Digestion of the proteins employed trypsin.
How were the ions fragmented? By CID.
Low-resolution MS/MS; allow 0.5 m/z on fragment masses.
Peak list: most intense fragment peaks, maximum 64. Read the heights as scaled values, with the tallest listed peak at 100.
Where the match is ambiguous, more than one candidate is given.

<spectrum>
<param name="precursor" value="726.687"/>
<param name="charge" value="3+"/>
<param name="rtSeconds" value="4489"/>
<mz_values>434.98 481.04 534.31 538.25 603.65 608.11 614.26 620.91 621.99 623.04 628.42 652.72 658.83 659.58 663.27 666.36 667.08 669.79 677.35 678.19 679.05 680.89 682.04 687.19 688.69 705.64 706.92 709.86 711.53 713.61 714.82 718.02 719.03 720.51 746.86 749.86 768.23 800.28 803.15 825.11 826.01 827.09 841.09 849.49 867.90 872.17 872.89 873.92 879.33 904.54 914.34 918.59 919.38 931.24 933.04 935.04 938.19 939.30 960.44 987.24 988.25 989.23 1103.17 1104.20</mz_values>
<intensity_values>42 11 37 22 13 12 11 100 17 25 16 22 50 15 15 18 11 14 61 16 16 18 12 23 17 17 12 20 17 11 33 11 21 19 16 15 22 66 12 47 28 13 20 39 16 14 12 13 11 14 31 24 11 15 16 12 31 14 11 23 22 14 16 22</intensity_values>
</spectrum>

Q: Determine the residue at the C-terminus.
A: Arginine, written R.

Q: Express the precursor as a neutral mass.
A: It comes to 2177.039 Da, via (m/z − 1.00728) × 3.

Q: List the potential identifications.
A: {"GFFEVTHDVAHLTCADFLR": "very high"}

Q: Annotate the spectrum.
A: 434.98 [y3 +FLR], 825.11 [y7], 938.19 [y8 +L], 538.25 [y9++ +H], 623.04 [y11++ +VA], 849.49 [y15++], 914.34 [y16++ +E], 987.24 [y17++ +F], 658.83 [y17+++], 481.04 [b4], 933.04 [b8], 1103.17 [b10 +VA], 677.35 [b12++ +HL], 872.17 [b16++], 620.91 [y5 or b11++], 680.89 [y12++ or b6], 800.28 [y14++ or b7-H2O], 826.01 [y7 isotope], 939.30 [y8 isotope]

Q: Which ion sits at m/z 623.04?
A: m/z 623.04 is identified as y11++, representing the last 11 residues (VAHLTCADFLR), charge 2+.

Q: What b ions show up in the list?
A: b4, b8, b10, b12 and b16.

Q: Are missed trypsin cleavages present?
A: The peptide contains none.

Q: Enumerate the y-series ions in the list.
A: y3, y7, y8, y9, y11, y15, y16 and y17.